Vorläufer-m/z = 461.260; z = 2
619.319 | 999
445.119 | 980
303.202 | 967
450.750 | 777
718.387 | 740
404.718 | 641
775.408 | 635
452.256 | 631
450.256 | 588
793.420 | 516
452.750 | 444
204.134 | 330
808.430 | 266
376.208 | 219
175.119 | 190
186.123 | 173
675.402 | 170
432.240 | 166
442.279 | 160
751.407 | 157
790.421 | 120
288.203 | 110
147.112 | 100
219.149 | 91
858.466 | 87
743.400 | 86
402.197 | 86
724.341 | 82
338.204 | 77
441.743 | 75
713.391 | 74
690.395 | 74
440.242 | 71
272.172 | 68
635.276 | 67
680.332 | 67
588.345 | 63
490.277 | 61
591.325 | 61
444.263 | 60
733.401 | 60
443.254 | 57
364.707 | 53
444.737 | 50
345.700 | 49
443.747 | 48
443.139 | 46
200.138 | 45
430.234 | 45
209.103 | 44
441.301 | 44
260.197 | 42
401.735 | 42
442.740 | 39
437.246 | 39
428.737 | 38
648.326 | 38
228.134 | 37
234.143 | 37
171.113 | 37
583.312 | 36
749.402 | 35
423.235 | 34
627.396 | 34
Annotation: 147.112 y1; 204.134 y2; 303.202 y3; 432.240 y4; 588.345 y5; 751.407 y6; 376.208 y6(2+); 808.430 y7; 404.718 y7(2+); 171.113 b2; 490.277 b4; 619.319 b5; 718.387 b6; 775.408 b7; 186.123 y2-18; 733.401 y6-18; 790.421 y7-18; 591.325 a5; 690.395 a6; 452.256 precursor-18(2+); 452.750 precursor-17(2+)
Peptide call: IGYREVGK
How sure: high, 99%
Monoisotopic mass: 920.5080 Da
Matched intensity: 56%
Bonds covered: 7 of 7
Precursor neutral mass: 920.505 Da
Residues the ladder does not order: none

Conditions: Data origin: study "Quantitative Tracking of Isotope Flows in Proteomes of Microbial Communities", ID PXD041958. The study develops a proteomic stable isotope probing method that identifies and quantifies 15N incorporation into thousands of proteins from microbial community samples. It was validated with acid mine drainage biofilm standards of known 15N enrichment and then used to follow 15N flow from established into regrowing biofilms over time. These runs are repeat injections of one dynamic SIP sample at the first time point. Protease used: trypsin. Spectra were acquired by CID fragmentation; the instrument was LTQ Orbitrap Velos.